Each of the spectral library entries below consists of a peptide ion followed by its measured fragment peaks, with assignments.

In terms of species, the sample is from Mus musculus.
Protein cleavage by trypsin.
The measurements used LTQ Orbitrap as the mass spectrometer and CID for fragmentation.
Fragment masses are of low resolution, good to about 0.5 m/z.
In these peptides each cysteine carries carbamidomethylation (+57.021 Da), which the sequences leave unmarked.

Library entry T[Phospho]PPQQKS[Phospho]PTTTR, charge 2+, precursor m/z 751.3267
<pre>
278.06 = 160 "b3-H3PO4"
358.15 = 170 "b3-H2O"
563.62 = 182
575.28 = 529 "y5"
598.38 = 136
612.02 = 1240 "y11-H3PO4++"
612.74 = 376 "y10++"
635.13 = 113
644.61 = 499 "y6-H3PO4"
651.76 = 158
653.35 = 886
654.02 = 236
660.86 = 4492 "y11++"
661.56 = 980
662.68 = 153
680.54 = 131
681.21 = 101
684.23 = 193
693.55 = 3015
702.41 = 10000 "precursor-H3PO4++"
721.26 = 337
724.67 = 206
726.29 = 149
733.22 = 938
733.96 = 290
742.33 = 855
789.12 = 128
1126.70 = 218 "y9"
</pre>
Certainty: 95%

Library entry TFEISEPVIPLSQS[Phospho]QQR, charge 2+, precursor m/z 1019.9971
<pre>
491.20 = 634 "b4"
508.26 = 601
558.29 = 321
576.20 = 915
598.34 = 276
649.38 = 288
666.73 = 314 "y11++"
671.17 = 430
687.31 = 445
689.15 = 887 "b6-H2O"
707.22 = 1254 "b6"
722.83 = 285
724.35 = 335
738.08 = 638
772.30 = 546
774.93 = 302 "y13++"
800.33 = 740
813.26 = 607 "y6"
831.36 = 392 "y14++"
856.55 = 353
884.45 = 364
885.14 = 1757 "b8-H2O"
885.99 = 281 "b8-H2O iso1"
903.26 = 856 "b8"
907.45 = 330
925.46 = 10000 "y8-H3PO4"
926.45 = 459
932.38 = 319
936.25 = 305
937.89 = 315
943.82 = 263
970.89 = 2050 "precursor-H3PO4++"
981.29 = 345
983.44 = 252
986.56 = 381
987.35 = 345
988.33 = 612
990.36 = 873
996.43 = 343
997.47 = 324
998.31 = 3335 "b9-H2O"
999.40 = 359 "b9-H2O iso1"
1000.43 = 510
1001.28 = 491
1003.63 = 268
1005.45 = 940 "y8-H2O"
1006.56 = 477 "y8-H2O iso1"
1023.27 = 320 "y8"
1076.11 = 318
1111.16 = 417
1136.39 = 3003 "y9"
1173.79 = 290
1180.74 = 349
1226.24 = 377
1234.57 = 1060 "y11-H3PO4"
1251.58 = 303
1298.81 = 388
1332.48 = 8730 "y11"
1333.47 = 439 "y11 iso1"
1349.82 = 580
1441.45 = 409 "b13"
1443.68 = 321 "y12-H2O"
1548.51 = 834 "y13"
1864.86 = 329 "b16"
</pre>
Certainty: 90%
Other candidates: TFEISEPVIPLS[Phospho]QSQQR (confidence 10%)